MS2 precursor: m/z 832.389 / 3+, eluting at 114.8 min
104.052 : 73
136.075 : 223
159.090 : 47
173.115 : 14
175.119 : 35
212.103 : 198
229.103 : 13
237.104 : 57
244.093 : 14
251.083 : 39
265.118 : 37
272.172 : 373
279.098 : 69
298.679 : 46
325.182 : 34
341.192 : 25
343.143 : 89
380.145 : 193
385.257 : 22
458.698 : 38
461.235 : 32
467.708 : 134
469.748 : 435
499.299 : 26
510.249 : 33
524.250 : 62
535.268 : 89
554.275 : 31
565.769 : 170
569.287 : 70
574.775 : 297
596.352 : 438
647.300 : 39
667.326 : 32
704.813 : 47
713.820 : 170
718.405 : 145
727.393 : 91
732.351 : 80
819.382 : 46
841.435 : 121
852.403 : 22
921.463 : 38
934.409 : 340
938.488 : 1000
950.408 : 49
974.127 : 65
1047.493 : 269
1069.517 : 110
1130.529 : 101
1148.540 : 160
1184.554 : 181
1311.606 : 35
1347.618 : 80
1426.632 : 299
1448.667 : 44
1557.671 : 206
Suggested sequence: RPSPMYSDITYDMPNMPNIPR [0.99]
Elemental formula: C108H167N29O33S3; Monoisotopic mass: 2494.1443 Da; Matched intensity: 91%; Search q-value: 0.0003; Species: Heligmosomoides polygyrus; Observed mass: 2494.145 Da
Ions assigned:
mz,ion
175.119,y1+
272.172,y2+
385.257,y3+
499.299,y4+
596.352,y5+
298.679,y5++
727.393,y6+
841.435,y7+
938.488,y8+
469.748,y8++
535.268,y9++
1184.554,y10+
1347.618,y11+
1448.667,y12+
341.192,b3+
569.287,b5+
732.351,b6+
819.382,b7+
934.409,b8+
467.708,b8++
1047.493,b9+
524.250,b9++
1148.540,b10+
574.775,b10++
1311.606,b11+
1426.632,b12+
713.820,b12++
1557.671,b13+
950.408,b16++
921.463,y8-NH3+
461.235,y8-NH3++
458.698,b8-H2O++
1130.529,b10-H2O+
565.769,b10-H2O++
647.300,b11-H2O++
704.813,b12-H2O++
212.103,internal PN
265.118,internal TY
279.098,internal YD
343.143,internal MPN
380.145,internal TYD
667.326,internal PNMPNI
104.052,imm M
136.075,imm Y

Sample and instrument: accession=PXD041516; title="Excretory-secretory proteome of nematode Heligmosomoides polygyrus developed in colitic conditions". Material from Heligmosomoides polygyrus bakeri was analysed. The sample: material: excretory-secretory products; time: L4 stage (6 days post infection). The protease used was trypsin. Tandem mass spectra were obtained on LTQ Orbitrap Elite.